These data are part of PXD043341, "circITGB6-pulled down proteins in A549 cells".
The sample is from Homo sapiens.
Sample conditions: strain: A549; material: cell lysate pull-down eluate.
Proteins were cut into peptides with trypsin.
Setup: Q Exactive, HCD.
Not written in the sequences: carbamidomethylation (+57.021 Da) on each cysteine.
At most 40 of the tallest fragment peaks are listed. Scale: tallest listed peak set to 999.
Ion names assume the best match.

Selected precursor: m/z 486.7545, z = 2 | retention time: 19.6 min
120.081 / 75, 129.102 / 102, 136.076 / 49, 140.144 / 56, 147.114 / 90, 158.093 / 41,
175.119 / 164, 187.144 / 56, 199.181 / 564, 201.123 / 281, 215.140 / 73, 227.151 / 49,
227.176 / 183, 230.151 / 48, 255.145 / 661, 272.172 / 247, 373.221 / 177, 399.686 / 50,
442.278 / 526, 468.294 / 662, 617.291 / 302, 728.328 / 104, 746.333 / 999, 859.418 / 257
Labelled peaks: 158.093 y1-NH3, 175.119 y1, 199.181 a2, 227.176 b2, 255.145 y2-NH3, 272.172 y2, 373.221 y3, 617.291 y5, 728.328 y6-H2O, 746.333 y6, 859.418 y7
Proposed sequence: LLEEDTPR
Confidence in the match: 99%
Competing matches: none found
PTMs: none
Elemental formula: C41H69N11O16
Bonds covered: 6 of 7
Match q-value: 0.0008
Stretches of unproven order: E4-D5